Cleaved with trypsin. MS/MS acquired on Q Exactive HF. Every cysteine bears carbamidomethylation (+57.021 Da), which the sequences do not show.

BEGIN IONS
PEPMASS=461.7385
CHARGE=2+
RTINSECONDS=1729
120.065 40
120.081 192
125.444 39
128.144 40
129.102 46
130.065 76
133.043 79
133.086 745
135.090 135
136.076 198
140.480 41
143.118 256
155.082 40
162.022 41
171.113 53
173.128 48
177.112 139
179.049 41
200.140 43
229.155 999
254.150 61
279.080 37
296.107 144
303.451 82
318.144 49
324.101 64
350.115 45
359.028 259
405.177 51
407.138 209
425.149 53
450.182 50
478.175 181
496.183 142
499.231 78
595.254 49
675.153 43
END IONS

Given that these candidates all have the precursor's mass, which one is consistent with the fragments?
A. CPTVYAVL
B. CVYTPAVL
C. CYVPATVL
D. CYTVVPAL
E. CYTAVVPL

CYTAVVPL, listed as E. Compare the matched b and y ions: 0 for A, 0 for B, 1 for C, 2 for D and 5 for E.

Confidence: near certain, 98%
Assigned peaks: 229.155 (y2) | 143.118 (int AV-CO) | 407.138 (b3-H2O) | 136.076 (immonium Y) | 478.175 (b4-H2O) | 296.107 (a2) | 496.183 (b4) | 133.043 (a1) | 324.101 (b2) | 425.149 (b3) | 171.113 (int AV) | 595.254 (b5)